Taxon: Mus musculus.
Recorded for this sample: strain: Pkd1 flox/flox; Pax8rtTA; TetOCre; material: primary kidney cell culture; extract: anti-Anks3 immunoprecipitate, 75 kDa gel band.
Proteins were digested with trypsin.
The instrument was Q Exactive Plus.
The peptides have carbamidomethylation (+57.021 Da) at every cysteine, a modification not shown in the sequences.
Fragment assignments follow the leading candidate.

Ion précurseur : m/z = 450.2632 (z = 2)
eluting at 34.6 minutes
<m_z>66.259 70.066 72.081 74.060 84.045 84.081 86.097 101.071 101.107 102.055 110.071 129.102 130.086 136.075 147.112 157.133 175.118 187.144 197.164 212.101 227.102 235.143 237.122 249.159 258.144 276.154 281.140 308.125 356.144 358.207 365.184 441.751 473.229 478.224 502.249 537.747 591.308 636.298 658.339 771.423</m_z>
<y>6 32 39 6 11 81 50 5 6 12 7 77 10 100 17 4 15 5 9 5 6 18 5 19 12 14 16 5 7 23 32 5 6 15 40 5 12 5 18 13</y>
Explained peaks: y1 +K at 147.112; y2 +E at 276.154; y4 +PE at 502.249; y6 +GV at 658.339; y7 +L at 771.423; y1-H2O at 129.102; y1-NH3 at 130.086; y2-H2O at 258.144; a1 at 101.107; precursor-NH3++ at 441.751; internal PEE at 356.144; imm P at 70.066; imm V at 72.081; imm E-H2O at 84.045; imm K-NH3 at 84.081; imm L/I at 86.097; imm E at 102.055
Candidate: KLGVPEEK
Probability correct: 0.99
Molecular formula: C40H70N10O13; Calculated mass: 898.5124 Da; Precursor mass error: -0.6 ppm; Bond coverage: 5 of 7; From protein: Leucine-rich repeat and calponin homology domain-containing protein 1 (Lrch1, P62046); Location: 668-675; Protein's organism: Mus musculus; Measured neutral mass: 898.512 Da